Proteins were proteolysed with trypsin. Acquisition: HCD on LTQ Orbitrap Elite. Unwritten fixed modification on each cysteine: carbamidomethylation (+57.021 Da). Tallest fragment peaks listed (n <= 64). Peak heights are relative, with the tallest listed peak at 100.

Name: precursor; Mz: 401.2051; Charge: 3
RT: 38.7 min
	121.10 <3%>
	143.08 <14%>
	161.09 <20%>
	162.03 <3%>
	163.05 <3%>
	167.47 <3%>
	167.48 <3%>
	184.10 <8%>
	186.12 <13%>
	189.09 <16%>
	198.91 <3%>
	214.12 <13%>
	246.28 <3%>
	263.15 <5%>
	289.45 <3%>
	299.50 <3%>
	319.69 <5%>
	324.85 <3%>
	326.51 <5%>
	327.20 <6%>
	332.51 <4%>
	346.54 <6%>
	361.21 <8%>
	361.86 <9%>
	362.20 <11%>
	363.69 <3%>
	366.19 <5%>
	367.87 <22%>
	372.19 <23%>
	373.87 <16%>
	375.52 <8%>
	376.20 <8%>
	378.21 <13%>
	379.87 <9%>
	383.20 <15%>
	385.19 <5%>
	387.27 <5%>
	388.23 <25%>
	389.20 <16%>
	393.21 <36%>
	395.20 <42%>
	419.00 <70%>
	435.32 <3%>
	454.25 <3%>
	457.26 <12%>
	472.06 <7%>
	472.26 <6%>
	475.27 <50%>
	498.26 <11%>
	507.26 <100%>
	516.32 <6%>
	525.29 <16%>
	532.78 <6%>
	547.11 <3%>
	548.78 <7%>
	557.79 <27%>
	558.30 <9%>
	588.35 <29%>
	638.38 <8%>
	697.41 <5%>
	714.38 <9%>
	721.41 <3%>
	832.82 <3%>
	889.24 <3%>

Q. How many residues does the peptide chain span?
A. 10 residues.

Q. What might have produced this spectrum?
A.
1. STK[Succinyl]M[Oxidation]IHGGVR, probability 99%

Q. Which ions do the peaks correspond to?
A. y4 (388.23) | y5 (525.29) | y5(2+) (263.15) | y6 (638.38) | y6(2+) (319.69) | y7(2+) (393.21) | y8(2+) (507.26) | y9(2+) (557.79) | y9(3+) (372.19) | b2 (189.09) | y7-CH4SO (721.41) | y7-CH4SO(2+) (361.21) | y8-CH4SO(2+) (475.27) | y9-H2O(2+) (548.78) | a2 (161.09) | precursor-CH4SO(3+) (379.87) | precursor-H2O(3+) (395.20) | int GGV (214.12)